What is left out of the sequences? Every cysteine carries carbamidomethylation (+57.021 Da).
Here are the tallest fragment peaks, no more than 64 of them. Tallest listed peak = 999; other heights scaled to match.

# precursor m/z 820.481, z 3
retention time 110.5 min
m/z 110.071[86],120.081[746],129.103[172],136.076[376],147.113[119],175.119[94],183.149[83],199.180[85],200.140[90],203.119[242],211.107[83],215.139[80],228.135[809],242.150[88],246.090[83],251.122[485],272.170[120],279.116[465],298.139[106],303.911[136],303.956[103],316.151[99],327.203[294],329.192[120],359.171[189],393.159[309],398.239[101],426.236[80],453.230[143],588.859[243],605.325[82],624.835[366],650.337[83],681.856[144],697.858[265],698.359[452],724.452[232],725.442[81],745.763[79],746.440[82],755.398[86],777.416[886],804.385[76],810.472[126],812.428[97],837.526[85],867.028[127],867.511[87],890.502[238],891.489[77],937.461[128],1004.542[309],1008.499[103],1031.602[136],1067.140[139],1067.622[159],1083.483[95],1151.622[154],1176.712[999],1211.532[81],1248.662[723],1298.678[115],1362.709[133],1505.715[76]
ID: LNVASELIQTTIPLELPQVKPR
Probability correct: 0.99
Molecular formula: C111H191N29O33 | Matched intensity: 27% | Backbone bonds with an ion: 11 of 21 | Protein: Cell death regulator Aven (Aven, Q9D9K3) | Position in protein: 184-205 | Precursor neutral mass: 2458.421 Da | Stretches of unproven order: L1-N2, S5-L7, T10-I12, P13-E15, P17-K20
Peak identities: y10 (1176.712); b2 (228.135); b3 (327.203); y10++ (588.859); y6 (724.452); y18++ (1031.602); y15++ (867.028); y14++ (810.472); y2 (272.170); b4 (398.239); y1 (175.119); a2 (200.140); y7 (837.526); b2-NH3 (211.107); y13++ (746.440)

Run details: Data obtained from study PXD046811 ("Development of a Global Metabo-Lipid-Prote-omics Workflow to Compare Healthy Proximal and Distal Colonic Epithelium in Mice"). Sampled organism(s): Mus musculus. Recorded for this sample: genotype: wild type; health: healthy. Protease: trypsin. Fragment spectra were generated by HCD and measured on Q Exactive HF-X.